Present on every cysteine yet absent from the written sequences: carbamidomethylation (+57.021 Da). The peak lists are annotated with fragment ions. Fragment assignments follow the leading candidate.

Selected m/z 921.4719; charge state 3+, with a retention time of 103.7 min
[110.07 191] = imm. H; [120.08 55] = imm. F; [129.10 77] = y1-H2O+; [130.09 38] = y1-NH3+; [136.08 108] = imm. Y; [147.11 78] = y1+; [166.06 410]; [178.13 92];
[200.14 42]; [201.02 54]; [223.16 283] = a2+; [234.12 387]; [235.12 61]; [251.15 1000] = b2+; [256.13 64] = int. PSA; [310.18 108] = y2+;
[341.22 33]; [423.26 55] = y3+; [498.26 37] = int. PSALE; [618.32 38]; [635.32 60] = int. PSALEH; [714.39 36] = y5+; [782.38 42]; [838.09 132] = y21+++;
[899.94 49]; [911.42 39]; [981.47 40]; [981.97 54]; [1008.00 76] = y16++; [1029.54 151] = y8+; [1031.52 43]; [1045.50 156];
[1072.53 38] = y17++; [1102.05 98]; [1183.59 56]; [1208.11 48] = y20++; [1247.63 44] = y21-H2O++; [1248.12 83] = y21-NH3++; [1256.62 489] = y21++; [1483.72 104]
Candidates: {"LHPSALEHFETSLRDPAFYQLYK": 0.90}
Modified residues: none | Mass error: +2.7 ppm | Matched intensity: 64% | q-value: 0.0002 | Stretches of unproven order: L1-H2, S4-L6, H8-D15, P16-F18, Y19-Q20

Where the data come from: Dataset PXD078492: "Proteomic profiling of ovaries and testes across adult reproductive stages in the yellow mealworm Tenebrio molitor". The analysed material came from Tenebrio molitor. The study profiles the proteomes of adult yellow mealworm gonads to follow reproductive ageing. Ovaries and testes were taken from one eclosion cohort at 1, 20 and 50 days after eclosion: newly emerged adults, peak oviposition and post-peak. Conditions of this sample: material: ovary; time: 1 days post-eclosion. The enzyme used for digestion was trypsin. Spectra were recorded on Q Exactive HF using HCD fragmentation.